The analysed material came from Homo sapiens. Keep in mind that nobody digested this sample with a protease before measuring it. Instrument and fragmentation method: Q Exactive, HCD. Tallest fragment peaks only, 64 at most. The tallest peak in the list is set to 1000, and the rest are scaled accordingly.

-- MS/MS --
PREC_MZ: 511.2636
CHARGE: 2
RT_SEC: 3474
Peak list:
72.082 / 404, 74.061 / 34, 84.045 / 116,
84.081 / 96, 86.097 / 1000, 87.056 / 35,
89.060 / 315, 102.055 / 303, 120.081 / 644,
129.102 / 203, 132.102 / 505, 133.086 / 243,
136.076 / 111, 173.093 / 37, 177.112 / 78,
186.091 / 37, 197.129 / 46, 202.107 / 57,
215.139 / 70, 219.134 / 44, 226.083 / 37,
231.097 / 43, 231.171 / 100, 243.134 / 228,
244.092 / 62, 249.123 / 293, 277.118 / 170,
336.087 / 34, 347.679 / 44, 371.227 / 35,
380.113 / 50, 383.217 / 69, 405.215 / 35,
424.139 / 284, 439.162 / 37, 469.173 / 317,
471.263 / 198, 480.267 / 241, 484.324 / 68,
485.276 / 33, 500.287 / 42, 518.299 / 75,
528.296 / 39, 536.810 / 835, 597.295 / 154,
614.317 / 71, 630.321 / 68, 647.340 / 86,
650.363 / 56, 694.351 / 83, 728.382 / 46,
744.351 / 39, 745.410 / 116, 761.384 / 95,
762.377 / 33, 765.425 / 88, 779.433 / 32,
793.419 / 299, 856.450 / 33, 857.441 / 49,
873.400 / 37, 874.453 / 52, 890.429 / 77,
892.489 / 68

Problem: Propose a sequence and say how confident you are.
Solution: FEKIENEL (very high)

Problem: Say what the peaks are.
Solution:
86.10: Imm-L/I
120.08: Imm-F
132.10: y1
102.06: Imm-E
249.12: a2
243.13: y2-H2O
277.12: b2
745.41: y6
84.05: Imm-E-H2O
84.08: Imm-K-NH3
761.38: b6
647.34: b5
890.43: b7
518.30: b4
874.45: y7
728.38: y6-NH3
500.29: b4-H2O
744.35: b6-NH3
873.40: b7-NH3
371.23: EKI internal
87.06: Imm-N
405.22: b3
485.28: KIEN internal
856.45: y7-H2O

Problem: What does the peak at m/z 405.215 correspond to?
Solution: For m/z 405.215, the assignment is b3: the first 3 residues (FEK), charge 1+.

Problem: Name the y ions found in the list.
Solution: y1, y6 and y7.

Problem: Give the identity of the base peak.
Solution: m/z 86.097 represents Imm-L/I, namely the immonium ion of leucine or isoleucine.

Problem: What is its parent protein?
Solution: V-type proton ATPase 116 kDa subunit a 1 (ATP6V0A1, Q93050), residues 101 to 108.